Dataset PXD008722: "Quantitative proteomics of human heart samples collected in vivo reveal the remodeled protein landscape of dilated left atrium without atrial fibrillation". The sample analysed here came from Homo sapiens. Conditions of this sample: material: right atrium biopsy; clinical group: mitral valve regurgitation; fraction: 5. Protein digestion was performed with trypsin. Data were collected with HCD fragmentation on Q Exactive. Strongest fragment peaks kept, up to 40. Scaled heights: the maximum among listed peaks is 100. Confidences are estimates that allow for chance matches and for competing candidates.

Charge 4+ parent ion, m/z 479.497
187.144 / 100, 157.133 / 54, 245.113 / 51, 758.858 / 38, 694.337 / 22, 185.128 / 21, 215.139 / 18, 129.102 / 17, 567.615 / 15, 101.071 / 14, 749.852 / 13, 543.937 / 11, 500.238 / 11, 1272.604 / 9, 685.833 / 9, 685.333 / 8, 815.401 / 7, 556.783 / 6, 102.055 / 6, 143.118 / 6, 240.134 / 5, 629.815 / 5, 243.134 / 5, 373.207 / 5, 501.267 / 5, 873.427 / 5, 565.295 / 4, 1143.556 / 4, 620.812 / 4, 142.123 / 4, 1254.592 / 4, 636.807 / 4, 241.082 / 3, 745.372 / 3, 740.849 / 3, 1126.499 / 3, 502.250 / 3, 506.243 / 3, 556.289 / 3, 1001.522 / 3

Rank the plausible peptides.
TLALEEEQKQDKEKPE
Estimated probability: 0.99
Alternatives: none

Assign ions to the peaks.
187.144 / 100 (a2), 157.133 / 54 (int LA-CO), 245.113 / 51 (y2), 758.858 / 38 (y12++), 694.337 / 22 (y11++), 185.128 / 21 (int LA), 215.139 / 18 (b2), 129.102 / 17 (?), 567.615 / 15 (y14+++), 101.071 / 14 (imm Q), 749.852 / 13 (y12-H2O++), 543.937 / 11 (y13+++), 500.238 / 11 (?), 1272.604 / 9 (?), 685.833 / 9 (y11-H2O++ iso1), 685.333 / 8 (y11-H2O++), 815.401 / 7 (y13++), 556.783 / 6 (y9-NH3++), 102.055 / 6 (imm E), 143.118 / 6 (?), 240.134 / 5 (?), 629.815 / 5 (y10++), 243.134 / 5 (int LE), 373.207 / 5 (y3), 501.267 / 5 (y8++), 873.427 / 5 (y7), 565.295 / 4 (y9++), 1143.556 / 4 (?), 620.812 / 4 (y10-H2O++), 142.123 / 4 (?), 1254.592 / 4 (?), 636.807 / 4 (?), 241.082 / 3 (?), 745.372 / 3 (y6), 740.849 / 3 (?), 1126.499 / 3 (?), 502.250 / 3 (y4), 506.243 / 3 (y12+++), 556.289 / 3 (y9-H2O++), 1001.522 / 3 (y8)

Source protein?
Protein-cysteine N-palmitoyltransferase HHAT-like protein (HHATL, Q9HCP6), residues 489 to 504.

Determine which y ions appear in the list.
y2, y3, y4, y6, y7, y8, y9, y10, y11, y12, y13 and y14.

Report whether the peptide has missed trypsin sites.
2: after K9 and K12.